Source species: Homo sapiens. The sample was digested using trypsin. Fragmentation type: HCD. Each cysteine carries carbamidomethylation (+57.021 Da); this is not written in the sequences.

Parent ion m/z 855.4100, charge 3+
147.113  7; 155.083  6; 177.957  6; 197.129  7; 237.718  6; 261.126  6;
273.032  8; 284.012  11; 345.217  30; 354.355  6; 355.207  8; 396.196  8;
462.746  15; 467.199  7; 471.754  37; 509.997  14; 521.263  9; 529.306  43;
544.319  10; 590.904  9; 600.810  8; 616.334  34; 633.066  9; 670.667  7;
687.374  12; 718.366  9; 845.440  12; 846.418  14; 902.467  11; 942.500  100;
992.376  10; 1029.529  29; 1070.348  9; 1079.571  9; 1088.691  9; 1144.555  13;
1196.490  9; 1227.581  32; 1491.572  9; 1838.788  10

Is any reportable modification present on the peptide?
No.

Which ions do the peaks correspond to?
147.11,y1
345.22,y3
529.31,y5
616.33,y6
687.37,y7
845.44,y9
942.50,y10
471.75,y10^2
1029.53,y11
1144.56,y12
197.13,b2
544.32,b5
902.47,b9
462.75,y10-H2O^2
1227.58,y13-H2O
155.08,int(PG)
261.13,int(PY)

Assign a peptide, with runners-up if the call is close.
VPYLASSPSTSDGGTDSPGTASPSPTK 99%

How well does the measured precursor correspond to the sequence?
The calculated m/z comes out at 855.4048, for an error of +6.1 ppm.

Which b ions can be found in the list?
b2, b5 and b9.